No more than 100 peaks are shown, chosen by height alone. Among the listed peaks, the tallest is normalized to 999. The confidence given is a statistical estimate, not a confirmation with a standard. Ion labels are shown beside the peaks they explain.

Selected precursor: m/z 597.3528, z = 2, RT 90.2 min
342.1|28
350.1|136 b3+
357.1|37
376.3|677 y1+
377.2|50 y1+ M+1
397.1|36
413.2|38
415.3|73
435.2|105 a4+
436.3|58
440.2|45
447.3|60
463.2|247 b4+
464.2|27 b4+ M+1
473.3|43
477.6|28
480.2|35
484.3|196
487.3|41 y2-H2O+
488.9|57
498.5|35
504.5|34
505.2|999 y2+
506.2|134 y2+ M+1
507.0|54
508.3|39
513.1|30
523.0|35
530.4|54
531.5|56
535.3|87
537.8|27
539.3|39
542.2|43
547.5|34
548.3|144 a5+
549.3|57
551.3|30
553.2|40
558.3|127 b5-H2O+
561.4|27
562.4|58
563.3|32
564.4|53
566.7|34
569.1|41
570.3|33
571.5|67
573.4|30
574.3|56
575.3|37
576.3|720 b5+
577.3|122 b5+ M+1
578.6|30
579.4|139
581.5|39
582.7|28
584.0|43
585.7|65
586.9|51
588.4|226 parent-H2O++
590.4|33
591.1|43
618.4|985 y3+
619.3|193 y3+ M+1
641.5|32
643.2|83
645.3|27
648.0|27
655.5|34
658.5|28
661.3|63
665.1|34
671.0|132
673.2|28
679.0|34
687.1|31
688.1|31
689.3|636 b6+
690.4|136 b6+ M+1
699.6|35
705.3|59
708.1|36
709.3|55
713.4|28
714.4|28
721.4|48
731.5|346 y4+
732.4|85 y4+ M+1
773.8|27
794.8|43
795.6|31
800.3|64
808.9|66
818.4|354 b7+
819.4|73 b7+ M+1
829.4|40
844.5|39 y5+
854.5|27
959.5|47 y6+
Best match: YADLLLEK(+229.16) (99%)
Calculated monoisotopic mass: 1192.6906 Da; Error: +0.3 ppm; Intensity explained: 65%; Protein match: Cell division cycle 5-like protein (CDC5L, Q99459); Residues the ladder does not order: Y1-A2

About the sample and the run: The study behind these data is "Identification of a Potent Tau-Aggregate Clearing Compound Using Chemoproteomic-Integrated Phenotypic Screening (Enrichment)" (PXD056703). The sample originates from Homo sapiens. Recorded for this sample: strain: SH-SY5Y; material: cell lysate; extract: streptavidin enrichment of probe-labelled proteins. Proteins were subjected to digestion with trypsin. Instrument: Orbitrap Fusion Lumos; fragmentation: CID. Fragments were measured at unit resolution, so match them within 0.5 m/z.